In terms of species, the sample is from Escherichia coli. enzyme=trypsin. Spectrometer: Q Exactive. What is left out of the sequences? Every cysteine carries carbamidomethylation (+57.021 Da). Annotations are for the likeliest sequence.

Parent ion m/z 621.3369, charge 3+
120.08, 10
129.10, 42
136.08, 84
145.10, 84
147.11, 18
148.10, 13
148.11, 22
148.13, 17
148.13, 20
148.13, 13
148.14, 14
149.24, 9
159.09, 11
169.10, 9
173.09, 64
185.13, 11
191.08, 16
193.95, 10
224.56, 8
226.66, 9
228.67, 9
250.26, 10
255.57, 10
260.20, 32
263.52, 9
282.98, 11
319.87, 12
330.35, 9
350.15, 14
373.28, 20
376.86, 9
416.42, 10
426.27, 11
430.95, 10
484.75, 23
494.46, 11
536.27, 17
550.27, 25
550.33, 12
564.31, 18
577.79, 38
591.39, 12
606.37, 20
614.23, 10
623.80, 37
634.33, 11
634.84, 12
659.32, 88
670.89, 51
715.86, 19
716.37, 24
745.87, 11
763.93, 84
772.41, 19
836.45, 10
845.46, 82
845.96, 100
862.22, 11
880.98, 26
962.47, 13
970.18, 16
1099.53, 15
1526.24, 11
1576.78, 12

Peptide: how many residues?
15 amino acid residues.

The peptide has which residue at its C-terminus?
K (lysine).

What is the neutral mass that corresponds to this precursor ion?
It comes to 1860.989 Da, via (m/z − 1.00728) × 3.

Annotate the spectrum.
immonium F 120.08; y1-H2O 129.10; immonium Y 136.08; a2 145.10; y1 147.11; immonium W 159.09; b2 173.09; int(AI) 185.13; y2 260.20; int(YW) 350.15; y3 373.28; y5 591.39; y10^2 606.37; y11^2 670.89; y12^2 763.93; y13-H2O^2 836.45; y13^2 845.46; y13^2 13C 845.96; y14^2 880.98

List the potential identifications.
TAYWELVRDHFAILK [very strong, 99%]

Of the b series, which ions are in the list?
b2.

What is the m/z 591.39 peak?
At m/z 591.39 the ion is y5, which denotes the last 5 residues (FAILK), charge 1+.

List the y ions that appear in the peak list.
y1, y2, y3, y5, y10, y11, y12, y13 and y14.

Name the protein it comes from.
D-tagatose-1,6-bisphosphate aldolase subunit GatZ (gatZ, Q8X7H4), residues 265 to 279.